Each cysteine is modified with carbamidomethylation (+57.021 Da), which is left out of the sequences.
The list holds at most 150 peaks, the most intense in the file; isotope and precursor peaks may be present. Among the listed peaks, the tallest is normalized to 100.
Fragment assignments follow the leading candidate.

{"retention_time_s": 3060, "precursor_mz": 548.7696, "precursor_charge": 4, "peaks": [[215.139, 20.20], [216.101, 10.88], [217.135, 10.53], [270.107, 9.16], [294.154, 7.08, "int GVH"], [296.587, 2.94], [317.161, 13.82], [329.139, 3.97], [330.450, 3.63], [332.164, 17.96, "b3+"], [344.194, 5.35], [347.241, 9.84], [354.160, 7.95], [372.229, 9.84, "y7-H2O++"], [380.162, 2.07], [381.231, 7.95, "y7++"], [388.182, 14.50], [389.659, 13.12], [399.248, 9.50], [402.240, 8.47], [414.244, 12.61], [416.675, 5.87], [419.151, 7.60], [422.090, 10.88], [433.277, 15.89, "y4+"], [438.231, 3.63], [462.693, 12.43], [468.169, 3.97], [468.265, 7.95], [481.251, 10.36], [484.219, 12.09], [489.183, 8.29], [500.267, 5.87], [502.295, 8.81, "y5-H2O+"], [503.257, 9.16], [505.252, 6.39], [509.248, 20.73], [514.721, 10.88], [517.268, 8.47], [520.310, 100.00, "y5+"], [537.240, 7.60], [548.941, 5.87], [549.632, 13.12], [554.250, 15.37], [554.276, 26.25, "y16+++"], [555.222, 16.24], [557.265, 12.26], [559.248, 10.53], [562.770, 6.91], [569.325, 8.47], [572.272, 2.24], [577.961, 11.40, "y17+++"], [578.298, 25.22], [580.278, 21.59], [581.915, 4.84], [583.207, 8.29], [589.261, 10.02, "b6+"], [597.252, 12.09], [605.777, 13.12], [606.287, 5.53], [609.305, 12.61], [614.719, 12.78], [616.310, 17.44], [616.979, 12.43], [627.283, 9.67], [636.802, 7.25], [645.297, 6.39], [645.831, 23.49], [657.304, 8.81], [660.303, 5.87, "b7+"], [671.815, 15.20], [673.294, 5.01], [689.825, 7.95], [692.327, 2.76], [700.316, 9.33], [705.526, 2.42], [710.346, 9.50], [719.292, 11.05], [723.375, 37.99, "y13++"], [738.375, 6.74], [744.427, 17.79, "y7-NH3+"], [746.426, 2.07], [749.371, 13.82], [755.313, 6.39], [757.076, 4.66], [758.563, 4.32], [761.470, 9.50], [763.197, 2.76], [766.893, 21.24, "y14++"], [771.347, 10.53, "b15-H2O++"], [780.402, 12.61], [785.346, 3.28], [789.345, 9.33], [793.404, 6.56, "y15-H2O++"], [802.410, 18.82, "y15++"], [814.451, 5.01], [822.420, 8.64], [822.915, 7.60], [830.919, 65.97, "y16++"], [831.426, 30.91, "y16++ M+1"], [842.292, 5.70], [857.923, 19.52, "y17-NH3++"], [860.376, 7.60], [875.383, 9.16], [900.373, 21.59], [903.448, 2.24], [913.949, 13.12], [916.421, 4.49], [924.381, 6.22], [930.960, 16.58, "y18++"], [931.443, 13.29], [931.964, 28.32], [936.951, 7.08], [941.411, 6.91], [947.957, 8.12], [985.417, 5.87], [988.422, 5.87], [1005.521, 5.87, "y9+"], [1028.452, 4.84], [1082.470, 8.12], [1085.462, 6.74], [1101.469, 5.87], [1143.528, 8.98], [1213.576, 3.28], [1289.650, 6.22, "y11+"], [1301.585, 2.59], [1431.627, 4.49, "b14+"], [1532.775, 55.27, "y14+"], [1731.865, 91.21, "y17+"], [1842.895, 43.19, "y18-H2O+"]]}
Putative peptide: SMIEAGASGVHFEDQLSSAKK
Match probability: 99%
Not ruled out: none
Elemental formula: C93H150N26O33S
Monoisotopic mass: 2191.0579 Da
Share of listed intensity explained: 41%
Cleavages seen: 11 of 20
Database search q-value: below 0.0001
Observed mass: 2191.049 Da
Residues the ladder does not order: S1-I3, G9-V10, H11-F12, E13-D14, Q15-L16, S18-K21

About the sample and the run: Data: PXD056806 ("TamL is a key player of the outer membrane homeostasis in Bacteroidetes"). Organism: Flavobacterium johnsoniae. Recorded for this sample: medium: CYE medium. The proteins were cleaved with trypsin. Data were collected on timsTOF Pro.